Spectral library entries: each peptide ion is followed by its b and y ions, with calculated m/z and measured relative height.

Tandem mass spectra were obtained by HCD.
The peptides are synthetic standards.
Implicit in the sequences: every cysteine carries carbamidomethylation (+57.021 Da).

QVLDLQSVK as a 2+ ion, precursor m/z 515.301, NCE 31
moz=147.113, RelativeIntensity=400, id=y1; moz=228.134, RelativeIntensity=223, id=b2; moz=246.181, RelativeIntensity=63, id=y2; moz=333.213, RelativeIntensity=266, id=y3; moz=341.218, RelativeIntensity=52, id=b3; moz=401.737, RelativeIntensity=184, id=y7^2; moz=456.245, RelativeIntensity=21, id=b4; moz=461.272, RelativeIntensity=235, id=y4
moz=569.329, RelativeIntensity=55, id=b5; moz=574.356, RelativeIntensity=508, id=y5; moz=689.383, RelativeIntensity=802, id=y6; moz=802.467, RelativeIntensity=1000, id=y7; moz=883.488, RelativeIntensity=27, id=b8; moz=901.535, RelativeIntensity=84, id=y8

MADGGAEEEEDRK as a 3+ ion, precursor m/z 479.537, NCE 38
moz=147.113, RelativeIntensity=449, id=y1; moz=203.085, RelativeIntensity=343, id=b2; moz=303.214, RelativeIntensity=610, id=y2; moz=418.241, RelativeIntensity=278, id=y3; moz=503.228, RelativeIntensity=147, id=y8^2; moz=531.739, RelativeIntensity=157, id=y9^2; moz=547.283, RelativeIntensity=455, id=y4; moz=560.249, RelativeIntensity=280, id=y10^2
moz=617.763, RelativeIntensity=167, id=y11^2; moz=676.326, RelativeIntensity=708, id=y5; moz=805.369, RelativeIntensity=1000, id=y6; moz=934.411, RelativeIntensity=687, id=y7; moz=1005.448, RelativeIntensity=200, id=y8; moz=1062.470, RelativeIntensity=183, id=y9

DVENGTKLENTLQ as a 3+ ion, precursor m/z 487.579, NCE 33
moz=147.076, RelativeIntensity=1000, id=y1; moz=260.160, RelativeIntensity=131, id=y2; moz=372.680, RelativeIntensity=324, id=b7^2; moz=657.830, RelativeIntensity=97, id=b12^2; moz=717.378, RelativeIntensity=106, id=y6

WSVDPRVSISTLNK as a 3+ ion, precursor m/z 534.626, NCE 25
moz=147.113, RelativeIntensity=13, id=y1; moz=261.156, RelativeIntensity=15, id=y2; moz=274.119, RelativeIntensity=52, id=b2; moz=338.205, RelativeIntensity=1, id=y6^2; moz=373.187, RelativeIntensity=4, id=b3; moz=374.240, RelativeIntensity=4, id=y3; moz=475.287, RelativeIntensity=3, id=y4; moz=488.214, RelativeIntensity=98, id=b4
moz=557.833, RelativeIntensity=1000, id=y10^2; moz=562.320, RelativeIntensity=13, id=y5; moz=615.346, RelativeIntensity=26, id=y11^2; moz=664.880, RelativeIntensity=88, id=y12^2; moz=671.362, RelativeIntensity=2, id=b12^2; moz=675.404, RelativeIntensity=4, id=y6; moz=708.396, RelativeIntensity=162, id=y13^2; moz=728.383, RelativeIntensity=10, id=b13^2
moz=762.436, RelativeIntensity=4, id=y7; moz=861.504, RelativeIntensity=3, id=y8

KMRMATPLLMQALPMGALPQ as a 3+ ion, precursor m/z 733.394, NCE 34
moz=147.076, RelativeIntensity=240, id=y1; moz=244.129, RelativeIntensity=1000, id=y2; moz=357.213, RelativeIntensity=35, id=y3; moz=408.715, RelativeIntensity=8, id=b7^2; moz=416.244, RelativeIntensity=7, id=b3; moz=465.257, RelativeIntensity=20, id=b8^2; moz=521.799, RelativeIntensity=43, id=b9^2; moz=587.319, RelativeIntensity=31, id=b10^2
moz=651.348, RelativeIntensity=73, id=b11^2; moz=686.867, RelativeIntensity=109, id=b12^2; moz=713.365, RelativeIntensity=8, id=y7; moz=719.369, RelativeIntensity=13, id=b6; moz=743.409, RelativeIntensity=54, id=b13^2; moz=885.966, RelativeIntensity=15, id=b16^2; moz=921.485, RelativeIntensity=22, id=b17^2; moz=929.506, RelativeIntensity=25, id=b8
moz=1042.590, RelativeIntensity=48, id=b9; moz=1173.630, RelativeIntensity=27, id=b10; moz=1301.689, RelativeIntensity=17, id=b11; moz=1372.726, RelativeIntensity=27, id=b12; moz=1485.810, RelativeIntensity=91, id=b13

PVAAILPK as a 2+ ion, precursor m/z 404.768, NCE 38
moz=147.113, RelativeIntensity=191, id=y1; moz=197.128, RelativeIntensity=215, id=b2; moz=244.166, RelativeIntensity=1000, id=y2; moz=268.166, RelativeIntensity=222, id=b3; moz=339.203, RelativeIntensity=386, id=b4; moz=356.242, RelativeIntensity=18, id=y7^2; moz=357.250, RelativeIntensity=145, id=y3; moz=452.287, RelativeIntensity=84, id=b5
moz=470.334, RelativeIntensity=13, id=y4; moz=541.371, RelativeIntensity=23, id=y5; moz=565.371, RelativeIntensity=6, id=b6; moz=612.408, RelativeIntensity=84, id=y6; moz=711.476, RelativeIntensity=32, id=y7

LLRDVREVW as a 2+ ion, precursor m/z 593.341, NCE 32
moz=205.097, RelativeIntensity=1000, id=y1; moz=227.175, RelativeIntensity=38, id=b2; moz=304.166, RelativeIntensity=46, id=y2; moz=377.240, RelativeIntensity=169, id=b6^2; moz=383.277, RelativeIntensity=58, id=b3; moz=441.761, RelativeIntensity=372, id=b7^2; moz=480.257, RelativeIntensity=82, id=y7^2; moz=491.296, RelativeIntensity=225, id=b8^2
moz=498.303, RelativeIntensity=501, id=b4; moz=536.799, RelativeIntensity=64, id=y8^2; moz=589.309, RelativeIntensity=58, id=y4; moz=688.378, RelativeIntensity=548, id=y5; moz=803.405, RelativeIntensity=162, id=y6

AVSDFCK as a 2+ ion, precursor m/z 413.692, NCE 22
moz=147.113, RelativeIntensity=8, id=y1; moz=171.113, RelativeIntensity=233, id=b2; moz=258.145, RelativeIntensity=11, id=b3; moz=307.143, RelativeIntensity=29, id=y2; moz=328.639, RelativeIntensity=15, id=y5^2; moz=373.172, RelativeIntensity=3, id=b4; moz=378.173, RelativeIntensity=24, id=y6^2; moz=454.212, RelativeIntensity=67, id=y3
moz=569.239, RelativeIntensity=46, id=y4; moz=656.271, RelativeIntensity=1000, id=y5; moz=680.271, RelativeIntensity=1, id=b6; moz=755.339, RelativeIntensity=27, id=y6

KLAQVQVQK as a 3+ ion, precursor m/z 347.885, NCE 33
moz=138.089, RelativeIntensity=35, id=y2^2; moz=147.113, RelativeIntensity=1000, id=y1; moz=242.186, RelativeIntensity=224, id=b2; moz=275.171, RelativeIntensity=213, id=y2; moz=313.223, RelativeIntensity=223, id=b3; moz=374.240, RelativeIntensity=247, id=y3; moz=441.282, RelativeIntensity=184, id=b4; moz=502.298, RelativeIntensity=63, id=y4
moz=540.350, RelativeIntensity=114, id=b5

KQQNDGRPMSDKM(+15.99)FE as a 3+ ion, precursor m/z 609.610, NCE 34
moz=148.060, RelativeIntensity=817, id=y1; moz=257.161, RelativeIntensity=315, id=b2; moz=295.129, RelativeIntensity=1000, id=y2; moz=385.219, RelativeIntensity=126, id=b3; moz=414.210, RelativeIntensity=294, id=b7^2; moz=442.164, RelativeIntensity=223, id=y3; moz=499.262, RelativeIntensity=24, id=b4; moz=528.256, RelativeIntensity=83, id=b9^2
moz=570.259, RelativeIntensity=98, id=y4; moz=571.772, RelativeIntensity=49, id=b10^2; moz=607.271, RelativeIntensity=429, id=y10^2; moz=614.289, RelativeIntensity=466, id=b5; moz=629.286, RelativeIntensity=596, id=b11^2; moz=664.784, RelativeIntensity=55, id=y11^2; moz=671.311, RelativeIntensity=123, id=b6; moz=693.333, RelativeIntensity=897, id=b12^2
moz=721.806, RelativeIntensity=148, id=y12^2; moz=766.851, RelativeIntensity=99, id=b13^2; moz=785.835, RelativeIntensity=124, id=y13^2; moz=827.412, RelativeIntensity=50, id=b7; moz=849.864, RelativeIntensity=75, id=y14^2; moz=1000.411, RelativeIntensity=49, id=y8; moz=1213.534, RelativeIntensity=26, id=y10; moz=1257.564, RelativeIntensity=76, id=b11